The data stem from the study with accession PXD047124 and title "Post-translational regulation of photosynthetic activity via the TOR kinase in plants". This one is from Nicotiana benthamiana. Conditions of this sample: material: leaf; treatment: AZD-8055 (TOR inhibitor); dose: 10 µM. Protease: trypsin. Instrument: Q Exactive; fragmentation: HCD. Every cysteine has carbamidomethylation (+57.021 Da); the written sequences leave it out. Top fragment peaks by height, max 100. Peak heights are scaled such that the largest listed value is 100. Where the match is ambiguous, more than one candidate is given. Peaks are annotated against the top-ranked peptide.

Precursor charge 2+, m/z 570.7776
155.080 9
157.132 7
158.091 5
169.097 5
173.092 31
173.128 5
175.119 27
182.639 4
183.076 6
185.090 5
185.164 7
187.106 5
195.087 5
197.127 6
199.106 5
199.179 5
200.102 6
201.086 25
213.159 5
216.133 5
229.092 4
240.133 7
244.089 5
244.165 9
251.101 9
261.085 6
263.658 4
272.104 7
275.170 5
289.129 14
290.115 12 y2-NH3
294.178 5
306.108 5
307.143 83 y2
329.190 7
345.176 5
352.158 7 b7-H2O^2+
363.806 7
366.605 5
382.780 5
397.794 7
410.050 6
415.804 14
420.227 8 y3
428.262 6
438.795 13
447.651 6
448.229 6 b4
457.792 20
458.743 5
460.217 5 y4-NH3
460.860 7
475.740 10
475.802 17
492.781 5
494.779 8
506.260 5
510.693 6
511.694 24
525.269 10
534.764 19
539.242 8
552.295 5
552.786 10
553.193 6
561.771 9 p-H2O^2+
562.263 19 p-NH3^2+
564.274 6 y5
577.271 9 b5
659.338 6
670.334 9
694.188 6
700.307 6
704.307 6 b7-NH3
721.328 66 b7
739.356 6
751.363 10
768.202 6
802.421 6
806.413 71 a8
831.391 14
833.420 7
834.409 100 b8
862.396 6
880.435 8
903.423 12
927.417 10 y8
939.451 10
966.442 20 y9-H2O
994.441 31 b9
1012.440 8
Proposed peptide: RGFSESGLCK
Confidence: 0.98
Elemental formula: C47H77N15O16S; Bonds covered: 6 of 9; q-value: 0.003; Stretches of unproven order: R1-G2, F3-S4, S6-G7